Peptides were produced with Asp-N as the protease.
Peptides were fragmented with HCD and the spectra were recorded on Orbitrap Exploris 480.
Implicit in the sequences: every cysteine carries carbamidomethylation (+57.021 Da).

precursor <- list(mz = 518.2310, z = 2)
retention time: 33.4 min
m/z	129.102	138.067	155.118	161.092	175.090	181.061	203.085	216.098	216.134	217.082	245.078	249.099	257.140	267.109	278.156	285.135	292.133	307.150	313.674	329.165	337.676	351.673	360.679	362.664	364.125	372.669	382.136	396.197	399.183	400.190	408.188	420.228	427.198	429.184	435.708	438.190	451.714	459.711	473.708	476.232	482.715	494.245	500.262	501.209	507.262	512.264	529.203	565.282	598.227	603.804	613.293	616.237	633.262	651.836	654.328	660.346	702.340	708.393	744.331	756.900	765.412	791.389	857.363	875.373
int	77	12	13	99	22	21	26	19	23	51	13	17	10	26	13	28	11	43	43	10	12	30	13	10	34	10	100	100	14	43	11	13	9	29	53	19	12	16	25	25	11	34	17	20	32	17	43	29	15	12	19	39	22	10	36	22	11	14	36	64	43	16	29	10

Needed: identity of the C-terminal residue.
Residue: alanine (A).

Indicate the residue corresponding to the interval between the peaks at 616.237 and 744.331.
Observed difference: 128.094. Matching residue: lysine (K). Residue mass: 128.095.

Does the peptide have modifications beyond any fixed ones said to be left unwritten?
Negative.

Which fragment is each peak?
y2 +AA (161.092) | y3 +M (292.133) | y4 +K (420.228) | y5 +S (507.262) | y6 +F (654.328) | y7 +H (791.389) | y7^2 (396.197) | b2 +DE (245.078) | b3 +H (382.136) | b4 +F (529.203) | b5 +S (616.237) | b6 +K (744.331) | b6^2 (372.669) | b7 +M (875.373) | b7^2 (438.190) | b8^2 +A (473.708) | y8-H2O^2 (451.714) | b3-H2O (364.125) | b5-H2O (598.227) | b7-H2O (857.363) | b7-H2O^2 (429.184) | a2 (217.082) | a4 (501.209) | internal MA-CO (175.090) | internal MA (203.085) | internal SK (216.134) | internal EH-H2O (249.099) | internal HF-CO (257.140) | internal EH (267.109) | internal HF (285.135) | internal FSKM (494.245) | internal HFSK (500.262)

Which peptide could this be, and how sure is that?
DEHFSKMAA - 99%

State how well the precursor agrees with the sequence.
The deviation from the calculated m/z of 518.2318 is -1.6 ppm.

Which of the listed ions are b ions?
b2, b3, b4, b5, b6, b7 and b8.

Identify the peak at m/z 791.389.
What appears at m/z 791.389 is y7, namely the last 7 residues (HFSKMAA), charge 1+.